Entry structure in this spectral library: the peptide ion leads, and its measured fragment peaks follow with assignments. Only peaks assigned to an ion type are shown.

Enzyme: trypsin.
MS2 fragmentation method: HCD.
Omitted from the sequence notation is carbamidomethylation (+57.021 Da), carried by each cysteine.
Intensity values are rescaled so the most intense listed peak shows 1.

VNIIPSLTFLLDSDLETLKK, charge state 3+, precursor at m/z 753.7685
	157.096 ... 0.04 "internal PS-CO"
	167.080 ... 0.09 "internal PS-H2O"
	173.128 ... 0.07 "internal SL-CO"
	183.112 ... 0.04 "internal SL-H2O"
	183.149 ... 0.08 "internal IP-CO"
	185.091 ... 0.10 "internal PS"
	186.123 ... 0.05 "a2"
	187.143 ... 0.05 "internal LT-CO"
	197.091 ... 0.17 "b2-NH3"
	197.128 ... 0.05 "internal LT-H2O"
	200.139 ... 0.16 "internal NI-CO"
	201.122 ... 0.06 "internal SL"
	211.143 ... 0.06 "internal IP"
	214.118 ... 1.00 "b2"
	215.139 ... 0.04 "internal LT"
	221.127 ... 0.04 "internal TF-CO"
	228.134 ... 0.10 "internal NI"
	233.164 ... 0.04 "internal FL-CO"
	242.187 ... 0.05 "internal LK"
	243.133 ... 0.03 "internal LE"
	249.122 ... 0.03 "internal TF"
	261.158 ... 0.03 "internal FL"
	275.206 ... 0.04 "y2"
	280.165 ... 0.17 "internal IPS-H2O"
	298.175 ... 0.06 "internal IPS"
	299.207 ... 0.06 "a3"
	327.202 ... 0.36 "b3"
	341.217 ... 0.04 "internal NII"
	344.194 ... 0.03 "internal LTF-H2O"
	362.206 ... 0.05 "internal LTF"
	388.292 ... 0.03 "y3"
	399.224 ... 0.05 "internal PSLT"
	475.289 ... 0.04 "internal LTFL"
	489.338 ... 0.07 "y4"
	546.294 ... 0.05 "internal PSLTF"
	618.377 ... 0.04 "y5"
	659.380 ... 0.05 "internal PSLTFL"
	731.469 ... 0.07 "y6"
	846.491 ... 0.03 "y7"
	901.998 ... 0.03 "y16-NH3++"
	910.506 ... 0.10 "y16++"
	933.527 ... 0.10 "y8"
	1048.551 ... 0.16 "y9"
	1143.618 ... 0.02 "y10-H2O"
	1161.633 ... 0.19 "y10"
	1274.712 ... 0.11 "y11"
	1421.786 ... 0.09 "y12"
	1522.837 ... 0.07 "y13"
Conf.: 0.99